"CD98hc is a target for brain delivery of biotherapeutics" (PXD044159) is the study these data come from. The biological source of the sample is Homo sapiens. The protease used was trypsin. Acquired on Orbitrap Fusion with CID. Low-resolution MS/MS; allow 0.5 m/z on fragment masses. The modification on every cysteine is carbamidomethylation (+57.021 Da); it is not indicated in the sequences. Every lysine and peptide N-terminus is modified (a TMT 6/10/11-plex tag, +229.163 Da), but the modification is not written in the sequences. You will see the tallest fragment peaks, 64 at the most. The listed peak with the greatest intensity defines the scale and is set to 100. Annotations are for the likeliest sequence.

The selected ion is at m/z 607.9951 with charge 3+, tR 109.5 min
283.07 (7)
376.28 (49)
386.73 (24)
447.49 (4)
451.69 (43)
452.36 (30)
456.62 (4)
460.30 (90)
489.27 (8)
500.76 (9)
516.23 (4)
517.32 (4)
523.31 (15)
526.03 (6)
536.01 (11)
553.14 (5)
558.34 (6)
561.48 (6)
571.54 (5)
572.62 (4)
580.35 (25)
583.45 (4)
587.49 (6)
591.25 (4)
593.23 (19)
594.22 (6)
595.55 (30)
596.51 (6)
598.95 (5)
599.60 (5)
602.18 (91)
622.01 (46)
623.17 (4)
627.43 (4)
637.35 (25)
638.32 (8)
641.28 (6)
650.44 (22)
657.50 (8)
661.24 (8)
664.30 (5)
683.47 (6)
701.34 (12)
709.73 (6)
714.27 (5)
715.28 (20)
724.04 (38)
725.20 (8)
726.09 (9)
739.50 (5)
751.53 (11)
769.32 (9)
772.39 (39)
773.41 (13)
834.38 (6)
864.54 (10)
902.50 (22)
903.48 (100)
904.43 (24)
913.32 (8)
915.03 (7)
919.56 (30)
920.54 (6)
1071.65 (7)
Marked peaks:
  903.48 b6+
  602.18 precursor-H2O+++
  460.30 y7++
  376.28 y1+
  622.01 b10++
  772.39 b5+
  724.04 b12++
  452.36 b6++
  919.56 y7+
  580.35 y3+
  637.35 y4+
  904.43 b6+ iso1
  386.73 b5++
  902.50 y7-NH3+
  650.44 b11++
  593.23 b9++
  523.31 y2+
  773.41 b5+ iso1
  701.34 b4+
  751.53 y5+
  500.76 b7++
  638.32 y4+ iso1
  1071.65 b8+
  920.54 y7+ iso1
  641.28 b11-H2O++
  561.48 y9++
Proposed peptide: CPTLAMPANGGFK
Probability: 0.99
Mods: only the fixed ones
Explained intensity: 71%
Backbone bonds with an ion: 9 of 12
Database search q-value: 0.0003
From protein: Sushi repeat-containing protein SRPX (SRPX, P78539)
Location: 120-132
Residues whose order the peaks leave open: C1-L4